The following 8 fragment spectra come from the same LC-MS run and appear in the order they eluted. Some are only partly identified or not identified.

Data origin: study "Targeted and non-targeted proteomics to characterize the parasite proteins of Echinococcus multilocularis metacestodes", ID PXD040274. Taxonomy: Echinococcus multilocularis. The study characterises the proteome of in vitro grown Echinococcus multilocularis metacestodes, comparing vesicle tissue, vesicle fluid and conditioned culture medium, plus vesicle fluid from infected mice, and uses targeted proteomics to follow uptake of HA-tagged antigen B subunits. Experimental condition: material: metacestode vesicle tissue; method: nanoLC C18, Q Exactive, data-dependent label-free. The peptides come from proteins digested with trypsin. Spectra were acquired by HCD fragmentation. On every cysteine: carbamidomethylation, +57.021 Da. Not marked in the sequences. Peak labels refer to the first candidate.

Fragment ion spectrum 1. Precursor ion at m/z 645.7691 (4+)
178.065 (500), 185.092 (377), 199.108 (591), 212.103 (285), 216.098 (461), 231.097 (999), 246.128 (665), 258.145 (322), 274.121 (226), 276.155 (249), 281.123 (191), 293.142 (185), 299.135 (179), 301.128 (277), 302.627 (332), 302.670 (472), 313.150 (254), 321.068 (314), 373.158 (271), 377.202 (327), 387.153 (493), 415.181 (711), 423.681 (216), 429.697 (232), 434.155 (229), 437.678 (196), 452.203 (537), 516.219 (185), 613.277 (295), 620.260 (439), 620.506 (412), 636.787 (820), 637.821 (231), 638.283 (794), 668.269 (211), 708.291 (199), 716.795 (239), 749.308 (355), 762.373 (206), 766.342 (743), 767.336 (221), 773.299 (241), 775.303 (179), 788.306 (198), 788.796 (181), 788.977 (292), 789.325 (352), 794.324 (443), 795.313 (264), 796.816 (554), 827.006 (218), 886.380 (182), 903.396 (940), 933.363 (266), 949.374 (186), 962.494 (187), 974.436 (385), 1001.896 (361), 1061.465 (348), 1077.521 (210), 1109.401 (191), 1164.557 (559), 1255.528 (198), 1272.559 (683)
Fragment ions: [(231.097, "internal TE"), (903.396, "y7"), (636.787, "y11^2"), (638.283, "y5"), (766.342, "y6"), (1272.559, "y11"), (246.128, "internal CI-CO"), (199.108, "b2"), (796.816, "y13^2"), (452.203, "y7^2"), (216.098, "internal SQ"), (794.324, "y19^3"), (620.260, "y5-H2O"), (974.436, "y8"), (185.092, "internal PS"), (1001.896, "y16^2"), (749.308, "y6-NH3"), (1061.465, "y9"), (377.202, "y3"), (258.145, "a3"), (321.068, "internal CC"), (613.277, "internal PSQYH"), (212.103, "internal PN"), (301.128, "internal YH"), (933.363, "y15^2"), (313.150, "internal PSQ"), (276.155, "y2"), (773.299, "internal PSQYHC"), (716.795, "y12^2"), (434.155, "internal CIC"), (274.121, "internal CI"), (668.269, "y16^3"), (708.291, "y12-NH3^2"), (788.306, "y13-NH3^2"), (1255.528, "y11-NH3"), (437.678, "b7^2"), (281.123, "internal PNS-H2O"), (516.219, "internal SQYH"), (886.380, "y7-NH3"), (299.135, "internal PNS")]
Putative peptide: TPSQYHCICCPNSAHQCTTEK via the M+1 peak
Posterior probability: 99%
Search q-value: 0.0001

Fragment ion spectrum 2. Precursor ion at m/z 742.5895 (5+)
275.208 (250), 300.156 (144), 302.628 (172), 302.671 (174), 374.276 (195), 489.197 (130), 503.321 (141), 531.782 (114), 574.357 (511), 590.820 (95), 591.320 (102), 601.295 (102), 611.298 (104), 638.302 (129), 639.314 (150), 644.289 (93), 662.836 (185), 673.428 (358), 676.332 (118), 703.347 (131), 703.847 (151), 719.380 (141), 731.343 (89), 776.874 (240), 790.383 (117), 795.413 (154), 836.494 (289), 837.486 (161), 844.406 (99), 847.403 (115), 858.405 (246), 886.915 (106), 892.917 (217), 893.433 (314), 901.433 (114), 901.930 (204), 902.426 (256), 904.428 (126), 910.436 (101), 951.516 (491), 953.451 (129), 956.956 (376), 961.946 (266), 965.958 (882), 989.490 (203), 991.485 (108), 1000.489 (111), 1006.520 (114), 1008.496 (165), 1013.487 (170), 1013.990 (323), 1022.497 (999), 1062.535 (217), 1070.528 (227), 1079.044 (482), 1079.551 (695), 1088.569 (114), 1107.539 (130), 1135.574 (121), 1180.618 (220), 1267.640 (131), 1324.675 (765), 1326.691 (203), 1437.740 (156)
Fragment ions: [(1324.675, "y12"), (1079.551, "b19^2+i"), (574.357, "y5"), (951.516, "y8"), (1079.044, "b19^2"), (673.428, "y6"), (836.494, "y7"), (275.208, "y2"), (1070.528, "b19-NH3^2"), (1180.618, "y10"), (1062.535, "y9-NH3"), (374.276, "y3"), (662.836, "y12^2"), (1437.740, "y13"), (300.156, "internal VAE"), (503.321, "y4"), (719.380, "y13^2"), (1267.640, "y11"), (1135.574, "b20^2"), (531.782, "y9-NH3^2"), (591.320, "y10^2+i"), (590.820, "y10^2")]
Putative peptide: LIGTASTTKHENLHQFYSQLIGSTQDYVAEVKK via the M+2 peak
Posterior probability: 90%
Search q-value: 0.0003

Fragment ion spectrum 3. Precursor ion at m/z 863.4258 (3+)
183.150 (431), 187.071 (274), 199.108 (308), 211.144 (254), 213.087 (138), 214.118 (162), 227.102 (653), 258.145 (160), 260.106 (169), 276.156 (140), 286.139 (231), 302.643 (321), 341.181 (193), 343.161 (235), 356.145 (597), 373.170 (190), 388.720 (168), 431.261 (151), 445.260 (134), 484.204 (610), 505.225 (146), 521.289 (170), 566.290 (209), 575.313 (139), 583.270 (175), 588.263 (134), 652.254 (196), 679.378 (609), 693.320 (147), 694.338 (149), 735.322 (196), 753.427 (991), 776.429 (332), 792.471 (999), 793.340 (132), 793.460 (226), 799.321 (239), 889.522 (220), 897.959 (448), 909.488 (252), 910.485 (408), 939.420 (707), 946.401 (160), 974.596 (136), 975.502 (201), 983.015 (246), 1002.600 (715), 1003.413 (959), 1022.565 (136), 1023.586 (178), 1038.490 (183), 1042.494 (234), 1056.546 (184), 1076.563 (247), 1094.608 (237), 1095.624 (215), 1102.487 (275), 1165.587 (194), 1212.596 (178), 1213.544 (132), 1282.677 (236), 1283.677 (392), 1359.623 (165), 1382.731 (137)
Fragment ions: [(792.471, "b8"), (1003.413, "y8"), (1002.600, "b10"), (939.420, "y8-CH4SO"), (484.204, "internal PEEQ"), (679.378, "b7"), (356.145, "internal PEE"), (183.150, "a2"), (1102.487, "y9"), (211.144, "b2"), (799.321, "y6"), (889.522, "b9"), (566.290, "internal PDKGPA"), (652.254, "y5"), (341.181, "internal PDK"), (373.170, "y3-H2O"), (1038.490, "y9-CH4SO"), (1212.596, "b22-NH3^2"), (583.270, "internal PEEQV"), (946.401, "y7"), (258.145, "y2-H2O"), (694.338, "internal PLPEEQ"), (505.225, "y4"), (276.156, "y2"), (974.596, "a10"), (588.263, "y5-CH4SO"), (445.260, "b9^2"), (793.340, "y13^2"), (1213.544, "y10-NH3")]
Putative peptide: LPDKGPAIPLPEEQVGFFM(ox)NDEK via the M+1 peak
Posterior probability: 70%
Also possible: LPDKGPAIPLPEEQ(deam)VGFFM(ox)NDEK 20%

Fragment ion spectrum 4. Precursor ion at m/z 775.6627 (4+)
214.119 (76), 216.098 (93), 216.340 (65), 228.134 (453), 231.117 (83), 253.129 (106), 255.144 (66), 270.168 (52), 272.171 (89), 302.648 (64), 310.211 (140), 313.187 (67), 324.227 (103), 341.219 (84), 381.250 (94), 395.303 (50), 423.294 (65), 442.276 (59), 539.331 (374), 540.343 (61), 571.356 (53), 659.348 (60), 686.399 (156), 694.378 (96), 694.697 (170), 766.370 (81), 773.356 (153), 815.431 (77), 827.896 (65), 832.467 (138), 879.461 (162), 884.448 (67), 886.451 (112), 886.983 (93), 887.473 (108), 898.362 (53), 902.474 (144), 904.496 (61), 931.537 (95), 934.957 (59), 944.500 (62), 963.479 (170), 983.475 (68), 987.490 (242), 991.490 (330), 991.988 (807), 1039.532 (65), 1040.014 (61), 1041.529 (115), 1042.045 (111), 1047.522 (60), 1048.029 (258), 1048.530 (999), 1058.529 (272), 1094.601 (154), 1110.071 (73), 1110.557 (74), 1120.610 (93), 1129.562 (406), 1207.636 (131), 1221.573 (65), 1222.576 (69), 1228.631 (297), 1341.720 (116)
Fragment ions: [(694.697, "y19^3"), (1041.529, "y19^2"), (887.473, "y7-NH3"), (694.378, "y12^2"), (886.983, "y16^2"), (944.500, "y17^2"), (904.496, "y7")]
Putative peptide: AAVDYLIAVTPPDTGNLPVATDELPPHRR via the M+1 peak
Posterior probability: 25%
Also possible: none of these 75%

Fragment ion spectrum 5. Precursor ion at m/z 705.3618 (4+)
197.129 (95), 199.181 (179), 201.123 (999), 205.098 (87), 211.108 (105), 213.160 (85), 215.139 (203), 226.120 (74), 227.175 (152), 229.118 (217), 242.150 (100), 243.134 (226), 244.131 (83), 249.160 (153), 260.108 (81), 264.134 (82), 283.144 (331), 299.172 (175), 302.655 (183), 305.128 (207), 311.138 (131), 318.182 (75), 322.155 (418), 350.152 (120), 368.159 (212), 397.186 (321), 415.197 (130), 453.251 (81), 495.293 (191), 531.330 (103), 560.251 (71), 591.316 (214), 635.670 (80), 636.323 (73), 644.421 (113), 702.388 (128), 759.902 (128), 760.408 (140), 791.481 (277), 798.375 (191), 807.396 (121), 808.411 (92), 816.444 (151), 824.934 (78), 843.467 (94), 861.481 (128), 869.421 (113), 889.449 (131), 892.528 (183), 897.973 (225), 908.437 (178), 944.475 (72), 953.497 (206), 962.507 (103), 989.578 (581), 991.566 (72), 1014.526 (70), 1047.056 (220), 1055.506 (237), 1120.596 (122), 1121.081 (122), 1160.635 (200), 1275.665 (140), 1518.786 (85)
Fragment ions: [(201.123, "a2"), (989.578, "y8"), (322.155, "internal WY-CO"), (283.144, "internal YF-CO"), (397.186, "b3-H2O"), (791.481, "y6"), (897.973, "y15^2"), (1047.056, "y18^2"), (229.118, "b2"), (368.159, "internal YFG"), (953.497, "y16-NH3^2"), (1160.635, "y10"), (495.293, "y8^2"), (892.528, "y7"), (299.172, "internal GIQ"), (816.444, "y14^2"), (1275.665, "y11"), (760.408, "y13^2+i"), (889.449, "y15-NH3^2"), (311.138, "internal YF"), (415.197, "b3"), (759.902, "y13^2"), (702.388, "y12^2"), (1120.596, "y19^2"), (350.152, "internal WY"), (211.108, "b2-H2O"), (531.330, "y4"), (242.150, "internal IQ"), (205.098, "internal FG"), (1518.786, "y13"), (244.131, "y2-H2O"), (318.182, "internal FGI"), (560.251, "b4-H2O")]
Putative peptide: EVWYFGIQYIDKDGNPTFLRLDK via the M+1 peak
Posterior probability: 99%
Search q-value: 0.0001

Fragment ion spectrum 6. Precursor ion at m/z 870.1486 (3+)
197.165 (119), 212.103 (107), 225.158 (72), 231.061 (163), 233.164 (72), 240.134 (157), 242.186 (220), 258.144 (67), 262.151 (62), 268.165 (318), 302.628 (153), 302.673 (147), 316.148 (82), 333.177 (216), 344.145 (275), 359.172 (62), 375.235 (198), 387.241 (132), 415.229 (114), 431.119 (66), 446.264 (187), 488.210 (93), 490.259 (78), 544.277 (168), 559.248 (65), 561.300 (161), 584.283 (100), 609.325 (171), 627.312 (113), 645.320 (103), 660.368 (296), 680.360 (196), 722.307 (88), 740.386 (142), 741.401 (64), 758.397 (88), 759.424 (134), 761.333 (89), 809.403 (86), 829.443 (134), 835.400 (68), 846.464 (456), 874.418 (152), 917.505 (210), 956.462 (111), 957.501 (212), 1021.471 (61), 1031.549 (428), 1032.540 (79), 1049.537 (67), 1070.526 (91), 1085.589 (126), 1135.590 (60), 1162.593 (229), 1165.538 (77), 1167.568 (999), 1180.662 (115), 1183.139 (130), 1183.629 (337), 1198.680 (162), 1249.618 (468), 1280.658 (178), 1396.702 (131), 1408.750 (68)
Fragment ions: [(1167.568, "y10"), (268.165, "internal PGL"), (242.186, "b2"), (333.177, "y3"), (680.360, "y6"), (446.264, "y4"), (1280.658, "y11"), (609.325, "y5"), (544.277, "internal PGLFE"), (1198.680, "b11"), (1183.139, "y21^2"), (1180.662, "b11-H2O"), (956.462, "y8"), (645.320, "internal PGLFET"), (584.283, "y10^2"), (488.210, "internal PNFE"), (1070.526, "y9"), (809.403, "y7"), (316.148, "y3-NH3"), (225.158, "b2-NH3"), (1408.750, "y12"), (258.144, "y2-H2O"), (1049.537, "y18^2"), (559.248, "internal PNFEA"), (359.172, "internal PNF")]
Putative peptide: LKPGLFETLAQKLPNFEAYLGEK via the M+2 peak
Posterior probability: 99%
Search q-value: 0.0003

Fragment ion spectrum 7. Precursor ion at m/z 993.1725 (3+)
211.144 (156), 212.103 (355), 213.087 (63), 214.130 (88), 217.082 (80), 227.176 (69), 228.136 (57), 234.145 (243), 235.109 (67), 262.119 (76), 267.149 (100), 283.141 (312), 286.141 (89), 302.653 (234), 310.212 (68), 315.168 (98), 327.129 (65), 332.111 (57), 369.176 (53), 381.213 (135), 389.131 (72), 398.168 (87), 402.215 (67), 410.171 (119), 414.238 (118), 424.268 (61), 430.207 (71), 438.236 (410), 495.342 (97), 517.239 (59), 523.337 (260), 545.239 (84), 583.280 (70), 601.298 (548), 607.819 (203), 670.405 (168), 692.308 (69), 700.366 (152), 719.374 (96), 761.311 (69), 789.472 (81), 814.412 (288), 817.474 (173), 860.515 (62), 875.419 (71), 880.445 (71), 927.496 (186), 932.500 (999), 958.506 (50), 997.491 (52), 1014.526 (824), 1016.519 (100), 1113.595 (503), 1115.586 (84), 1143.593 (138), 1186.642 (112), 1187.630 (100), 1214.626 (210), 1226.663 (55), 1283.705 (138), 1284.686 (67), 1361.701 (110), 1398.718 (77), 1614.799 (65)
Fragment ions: [(932.500, "b8"), (1014.526, "y9"), (601.298, "y5"), (1113.595, "y10"), (438.236, "y4"), (212.103, "internal PN"), (283.141, "internal PNA"), (814.412, "y7"), (523.337, "b5"), (234.145, "y2"), (1214.626, "b11"), (607.819, "b11^2"), (927.496, "y8"), (817.474, "b7"), (670.405, "b6"), (211.144, "internal PL"), (700.366, "y6"), (1143.593, "b10"), (1283.705, "y12"), (381.213, "y3"), (410.171, "internal FFD"), (414.238, "internal VSLN"), (1186.642, "a11"), (1361.701, "b12"), (315.168, "internal SLN"), (495.342, "a5"), (719.374, "internal PLVFFD"), (286.141, "internal DGL"), (214.130, "b2"), (398.168, "internal DPNA"), (789.472, "a7"), (217.082, "internal SE"), (1398.718, "y13"), (389.131, "internal SEDG"), (875.419, "b16^2"), (430.207, "internal PNAF"), (310.212, "internal PLV"), (235.109, "internal FS"), (327.129, "internal DPN"), (1614.799, "y15"), (213.087, "internal DP"), (424.268, "b4"), (517.239, "internal PNAFS"), (228.136, "internal LN"), (332.111, "internal SED"), (997.491, "y9-NH3")]
Putative peptide: GRPLVFFDPNAFSEDGLVSLNVYGFSK via the M+2 peak
Posterior probability: 99%
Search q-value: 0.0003

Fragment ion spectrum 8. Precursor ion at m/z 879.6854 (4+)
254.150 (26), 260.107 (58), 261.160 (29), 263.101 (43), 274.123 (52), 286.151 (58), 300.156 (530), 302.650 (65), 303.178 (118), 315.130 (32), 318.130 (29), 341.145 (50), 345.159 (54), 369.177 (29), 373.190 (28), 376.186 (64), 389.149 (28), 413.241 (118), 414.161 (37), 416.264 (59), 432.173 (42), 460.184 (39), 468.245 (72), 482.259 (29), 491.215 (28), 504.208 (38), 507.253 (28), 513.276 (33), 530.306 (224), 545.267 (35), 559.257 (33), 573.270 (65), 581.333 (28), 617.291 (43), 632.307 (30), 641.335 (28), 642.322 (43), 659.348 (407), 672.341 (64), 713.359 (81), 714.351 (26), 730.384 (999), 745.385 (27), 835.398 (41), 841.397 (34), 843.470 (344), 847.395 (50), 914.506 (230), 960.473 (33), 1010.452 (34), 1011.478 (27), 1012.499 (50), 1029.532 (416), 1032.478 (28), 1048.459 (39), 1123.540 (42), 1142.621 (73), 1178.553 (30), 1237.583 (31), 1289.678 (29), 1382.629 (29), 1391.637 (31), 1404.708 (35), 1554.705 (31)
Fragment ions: [(730.384, "y6"), (300.156, "b3"), (1029.532, "y9"), (659.348, "y5"), (843.470, "y7"), (914.506, "y8"), (530.306, "y4"), (303.178, "y2"), (413.241, "b4"), (713.359, "y6-NH3"), (1142.621, "y10"), (573.270, "b5"), (376.186, "internal DFL"), (672.341, "b6"), (416.264, "y3"), (260.107, "internal CV"), (286.151, "y2-NH3"), (345.159, "internal ALC"), (274.123, "internal LC"), (1012.499, "y9-NH3"), (341.145, "internal PDQ"), (617.291, "internal PDQYL"), (263.101, "internal DF"), (642.322, "y5-NH3"), (432.173, "internal NTTD"), (835.398, "b7"), (504.208, "internal PDQY"), (1404.708, "y12"), (841.397, "b15^2"), (513.276, "y4-NH3"), (315.130, "internal AEN"), (1178.553, "b21-NH3^2"), (261.160, "internal FL"), (318.130, "internal TTD"), (1289.678, "y11"), (491.215, "internal DFLD"), (1032.478, "b10-H2O"), (373.190, "internal LCV"), (641.335, "y5-H2O")]
Putative peptide: DLALCVYGSAKPDQYLNTTDFLDAIAENLQR via the M+1 peak
Posterior probability: 95%
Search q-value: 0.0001